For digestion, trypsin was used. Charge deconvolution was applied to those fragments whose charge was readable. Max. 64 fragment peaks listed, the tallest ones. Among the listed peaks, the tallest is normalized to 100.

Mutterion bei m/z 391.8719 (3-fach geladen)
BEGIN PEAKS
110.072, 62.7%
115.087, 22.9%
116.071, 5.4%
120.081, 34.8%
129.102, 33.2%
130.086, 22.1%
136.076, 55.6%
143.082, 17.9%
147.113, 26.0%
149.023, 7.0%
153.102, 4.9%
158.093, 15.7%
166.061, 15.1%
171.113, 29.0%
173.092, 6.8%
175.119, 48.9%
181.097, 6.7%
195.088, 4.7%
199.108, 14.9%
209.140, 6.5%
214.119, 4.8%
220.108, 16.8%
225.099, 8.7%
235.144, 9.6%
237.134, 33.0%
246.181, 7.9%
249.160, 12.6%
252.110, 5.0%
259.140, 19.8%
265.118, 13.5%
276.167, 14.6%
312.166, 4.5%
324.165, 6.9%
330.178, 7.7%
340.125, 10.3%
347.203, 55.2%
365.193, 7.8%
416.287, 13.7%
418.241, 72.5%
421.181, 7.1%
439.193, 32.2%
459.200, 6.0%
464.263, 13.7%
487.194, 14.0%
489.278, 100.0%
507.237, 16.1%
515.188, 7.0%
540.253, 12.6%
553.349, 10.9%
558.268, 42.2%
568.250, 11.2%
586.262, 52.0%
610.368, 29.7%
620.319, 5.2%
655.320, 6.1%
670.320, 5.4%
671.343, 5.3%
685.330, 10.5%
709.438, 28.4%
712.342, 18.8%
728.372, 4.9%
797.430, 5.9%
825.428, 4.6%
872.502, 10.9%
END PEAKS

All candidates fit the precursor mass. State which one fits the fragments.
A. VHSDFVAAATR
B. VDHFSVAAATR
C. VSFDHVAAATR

A, which is VHSDFVAAATR.

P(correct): 99%
Ion assignments:
y1 +R 175.119
y2 +T 276.167
y3 +A 347.203
y4 +A 418.241
y5 +A 489.278
b2 +VH 237.134
b3 +S 324.165
b4 +D 439.193
b5 +F 586.262
b6 +V 685.330
y1-NH3 158.093
y2-NH3 259.140
y3-NH3 330.178
b4-H2O 421.181
b5-H2O 568.250
a2 209.140
a5 558.268
internal AA-CO 115.087
internal AA 143.082
internal VA 171.113
internal AT 173.092
internal AAA 214.119
internal HS 225.099
internal HSD 340.125
internal HSDF 487.194
imm. H 110.072
imm. F 120.081